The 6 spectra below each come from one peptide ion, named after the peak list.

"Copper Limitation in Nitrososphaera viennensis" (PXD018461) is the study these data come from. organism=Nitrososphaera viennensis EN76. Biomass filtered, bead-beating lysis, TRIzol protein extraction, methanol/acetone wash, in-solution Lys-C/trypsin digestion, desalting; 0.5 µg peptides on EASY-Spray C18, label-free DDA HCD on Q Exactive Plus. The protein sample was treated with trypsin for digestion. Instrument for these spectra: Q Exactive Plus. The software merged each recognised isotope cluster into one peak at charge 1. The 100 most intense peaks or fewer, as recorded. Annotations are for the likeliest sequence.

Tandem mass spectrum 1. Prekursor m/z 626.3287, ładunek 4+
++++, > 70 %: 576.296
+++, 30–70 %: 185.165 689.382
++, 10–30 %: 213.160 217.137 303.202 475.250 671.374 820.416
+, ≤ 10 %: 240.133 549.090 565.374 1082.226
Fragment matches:
* 303.202 = y3
* 475.250 = y5
* 576.296 = y6
* 689.382 = y7
* 820.416 = y8
* 213.160 = b2
* 671.374 = y7-H2O
* 565.374 = b5-H2O
* 185.165 = a2
Shortlist:
1. VIEKLPDALKAEC[Carbamidomethyl]SQMITGDGVK (fairly high, 90%)
Protein: Alpha-D-phosphohexomutase (NVIE_015310, A0A060HRE7)

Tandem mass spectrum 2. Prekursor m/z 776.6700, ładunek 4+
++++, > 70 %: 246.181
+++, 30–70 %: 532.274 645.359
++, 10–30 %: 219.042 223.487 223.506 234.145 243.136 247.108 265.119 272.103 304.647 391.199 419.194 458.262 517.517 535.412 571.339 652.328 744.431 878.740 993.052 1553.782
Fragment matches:
* 246.181 = y2
* 458.262 = y4
* 571.339 = y5
* 993.052 = y18^2+
* 419.194 = b4
* 532.274 = b5
* 645.359 = b6
* 744.431 = b7
* 391.199 = a4
* 243.136 = internal EI
Shortlist:
1. PTGYILVNC[Carbamidomethyl]TLGSEEKIISEISKLPDVK (fairly high, 90%)
Protein: Putative transcriptional regulator, AsnC family (NVIE_029540, A0A060HW21)

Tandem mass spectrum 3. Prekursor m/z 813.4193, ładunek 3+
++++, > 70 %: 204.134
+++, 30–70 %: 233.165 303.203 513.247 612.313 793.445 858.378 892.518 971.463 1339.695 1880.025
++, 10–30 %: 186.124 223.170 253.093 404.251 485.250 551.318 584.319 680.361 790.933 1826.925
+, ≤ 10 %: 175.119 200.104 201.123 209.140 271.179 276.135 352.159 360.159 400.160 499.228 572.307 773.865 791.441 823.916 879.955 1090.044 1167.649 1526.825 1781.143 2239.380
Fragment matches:
* 204.134 = y2
* 303.203 = y3
* 404.251 = y4
* 551.318 = y5
* 680.361 = y6
* 793.445 = y7
* 892.518 = y8
* 1167.649 = y10
* 584.319 = y10^2+
* 1339.695 = y12
* 790.933 = y14^2+
* 1826.925 = y16
* 513.247 = b4
* 612.313 = b5
* 858.378 = b7
* 971.463 = b8
* 773.865 = b13^2+
* 879.955 = b15^2+
* 186.124 = y2-H2O
* 233.165 = a2
* 485.250 = a4
* 201.123 = internal TV
* 253.093 = internal DH
* 276.135 = internal FQ
* 352.159 = internal DHV
* 360.159 = internal MDL
* 400.160 = internal FDH
* 499.228 = internal FDHV
* 791.441 = y14^2+ iso1
Shortlist:
1. IFDHVMDLKGDFQVLEFTVGK (high, 99%)
Protein: Ornithine cyclodeaminase (NVIE_014030, A0A060HJE4)

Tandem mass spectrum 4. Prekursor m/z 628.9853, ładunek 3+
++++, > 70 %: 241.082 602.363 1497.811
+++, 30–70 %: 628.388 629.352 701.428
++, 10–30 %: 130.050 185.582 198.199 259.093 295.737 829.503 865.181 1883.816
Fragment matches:
* 602.363 = y5
* 701.428 = y6
* 829.503 = y7
* 1497.811 = y13
* 130.050 = b1
* 259.093 = b2
* 241.082 = b2-H2O
Shortlist:
1. [Acetyl]-SEEPDRNVSQVAERVK (fairly high, 90%)
Protein: Uncharacterized protein (NVIE_006200, A0A060HDP0)

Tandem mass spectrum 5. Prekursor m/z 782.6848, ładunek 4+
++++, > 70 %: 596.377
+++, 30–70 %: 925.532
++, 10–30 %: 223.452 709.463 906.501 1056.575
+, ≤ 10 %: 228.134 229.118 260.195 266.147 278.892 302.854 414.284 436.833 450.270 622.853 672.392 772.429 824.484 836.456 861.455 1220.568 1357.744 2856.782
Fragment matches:
* 260.195 = y2
* 596.377 = y6
* 709.463 = y7
* 824.484 = y8
* 925.532 = y9
* 1056.575 = y10
* 1357.744 = y13
* 906.501 = b8
* 622.853 = b12^2+
* 672.392 = b13^2+
* 772.429 = b15^2+
* 836.456 = b16^2+
* 228.134 = internal QV
* 229.118 = internal EV
* 450.270 = internal PPAAI
Shortlist:
1. KVAEIHEVPAGIVEAQVTSIMTDLPPAAIK (fairly high, 90%)
Protein: Putative phosphomethylpyrimidine kinase (thiD, A0A060HDX8)

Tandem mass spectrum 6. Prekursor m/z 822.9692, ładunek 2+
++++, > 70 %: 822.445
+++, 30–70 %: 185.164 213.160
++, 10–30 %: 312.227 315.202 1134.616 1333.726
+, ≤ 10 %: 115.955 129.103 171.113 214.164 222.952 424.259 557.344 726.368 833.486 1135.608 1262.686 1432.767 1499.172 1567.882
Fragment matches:
* 315.202 = y3
* 557.344 = y5
* 833.486 = y7
* 1134.616 = y10
* 1262.686 = y11
* 1333.726 = y12
* 1432.767 = y13
* 213.160 = b2
* 312.227 = b3
* 129.103 = y1-H2O
* 185.164 = a2
* 171.113 = internal VA
* 214.164 = b2 iso1
Shortlist:
1. LVVAQSDVYLNKPAK (high, 99%)
Protein: Uncharacterized protein (NVIE_011000, A0A060HFC6)